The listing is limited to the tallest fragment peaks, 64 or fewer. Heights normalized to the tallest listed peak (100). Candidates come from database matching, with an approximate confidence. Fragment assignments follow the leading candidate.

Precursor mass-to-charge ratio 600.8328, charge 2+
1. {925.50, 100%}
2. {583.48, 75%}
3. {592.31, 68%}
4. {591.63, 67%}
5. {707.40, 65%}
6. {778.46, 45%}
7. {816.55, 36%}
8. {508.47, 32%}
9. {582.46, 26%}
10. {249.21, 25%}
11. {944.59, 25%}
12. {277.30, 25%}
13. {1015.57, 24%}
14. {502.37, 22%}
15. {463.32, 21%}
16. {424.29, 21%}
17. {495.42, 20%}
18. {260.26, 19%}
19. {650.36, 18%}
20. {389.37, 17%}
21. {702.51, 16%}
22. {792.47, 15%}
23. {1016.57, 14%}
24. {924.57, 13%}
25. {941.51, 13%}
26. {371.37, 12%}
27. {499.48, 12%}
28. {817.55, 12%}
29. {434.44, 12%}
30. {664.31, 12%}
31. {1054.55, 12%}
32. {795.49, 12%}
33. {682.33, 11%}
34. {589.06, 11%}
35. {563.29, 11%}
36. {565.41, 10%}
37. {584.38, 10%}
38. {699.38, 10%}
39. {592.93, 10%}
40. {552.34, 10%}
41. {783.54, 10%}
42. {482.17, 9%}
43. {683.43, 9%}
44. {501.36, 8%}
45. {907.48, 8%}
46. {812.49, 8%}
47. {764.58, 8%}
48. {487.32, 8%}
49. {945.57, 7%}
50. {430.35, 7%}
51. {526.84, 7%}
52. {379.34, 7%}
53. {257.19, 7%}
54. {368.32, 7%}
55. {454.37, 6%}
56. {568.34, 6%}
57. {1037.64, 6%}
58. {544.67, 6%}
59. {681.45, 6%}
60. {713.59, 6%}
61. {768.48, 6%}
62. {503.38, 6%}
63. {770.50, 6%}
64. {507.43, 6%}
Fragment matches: 260.26 y2 +IK, 389.37 y3 +E, 502.37 y4 +L, 702.51 y6 +TV, 816.55 y7 +N, 944.59 y8 +Q, 1015.57 y9 +A, 508.47 y9(2+), 565.41 y10(2+) +N, 257.19 b3 +ANA, 699.38 b7, 812.49 b8 +L, 941.51 b9 +E, 1054.55 b10 +I, 368.32 b4-NH3, 482.17 b5-NH3, 681.45 b7-H2O, 682.33 b7-NH3, 795.49 b8-NH3, 924.57 b9-NH3, 1037.64 b10-NH3, 592.31 precursor-H2O(2+), 503.38 y4 isotope, 817.55 y7 isotope, 945.57 y8 isotope, 1016.57 y9 isotope
Call: ANAQNTVLEIK
Est. probability: 0.99
Molecular formula: C51H89N15O18
Precursor mass error: +0.0 ppm
Explained intensity: 36%
Precursor neutral mass: 1199.651 Da
Residues whose order the peaks leave open: T6-V7

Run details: The study covers Bathymodiolus thermophilus and Bathymodiolus azoricus. Sample conditions: material: gill tissue. Protein cleavage by trypsin. MS2 resolution: low (0.5 m/z tolerance).